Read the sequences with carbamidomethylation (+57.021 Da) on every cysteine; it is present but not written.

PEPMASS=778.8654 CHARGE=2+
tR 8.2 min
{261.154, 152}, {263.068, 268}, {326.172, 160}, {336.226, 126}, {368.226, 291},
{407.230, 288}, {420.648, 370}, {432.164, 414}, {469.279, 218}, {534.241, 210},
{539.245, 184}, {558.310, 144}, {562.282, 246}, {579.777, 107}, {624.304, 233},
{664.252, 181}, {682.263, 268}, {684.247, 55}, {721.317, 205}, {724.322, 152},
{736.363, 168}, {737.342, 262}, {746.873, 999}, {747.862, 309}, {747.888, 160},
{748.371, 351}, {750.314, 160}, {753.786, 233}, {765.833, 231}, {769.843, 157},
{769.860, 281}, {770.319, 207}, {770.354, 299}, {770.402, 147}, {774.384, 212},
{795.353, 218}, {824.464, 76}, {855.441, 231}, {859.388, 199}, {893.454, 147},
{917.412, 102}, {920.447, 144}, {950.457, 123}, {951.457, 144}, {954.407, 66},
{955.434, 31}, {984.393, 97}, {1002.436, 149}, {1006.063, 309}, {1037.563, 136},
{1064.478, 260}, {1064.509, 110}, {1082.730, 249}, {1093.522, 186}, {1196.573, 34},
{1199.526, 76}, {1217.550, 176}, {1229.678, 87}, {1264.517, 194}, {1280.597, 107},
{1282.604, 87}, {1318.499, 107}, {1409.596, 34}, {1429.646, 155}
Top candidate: KTETM[Oxidation]NVVM[Oxidation]ETNK, fairly confident
Molecular formula: C62H109N17O25S2 | Share of listed intensity explained: 20% | Source protein: Nucleoprotein TPR (Tpr, F6ZDS4) | Stretches of unproven order: K1-M5, V8-T11, N12-K13
Fragment ions:
y2+	261.154
y6+	737.342
y8+	950.457
b6+	721.317
p-CH4SO++	746.873
p-H2O++	769.860
p-NH3++	770.354
y8+ iso1	951.457

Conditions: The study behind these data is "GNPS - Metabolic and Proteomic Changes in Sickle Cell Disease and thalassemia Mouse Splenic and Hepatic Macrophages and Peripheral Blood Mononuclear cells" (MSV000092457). The biological material was derived from Mus musculus. The study asks how macrophage metabolism and proteome are reprogrammed in two mouse models of beta-globin disorders: Berkeley sickle cell mice (Berk-ss) and beta-thalassemia mice (Hbbth3/+). Both are compared with background C57BL6/J mice. Spleen macrophages, liver macrophages and peripheral blood mononuclear cells were profiled by metabolomics and proteomics. The sample was digested using trypsin. Spectrometer: timsTOF Pro 2.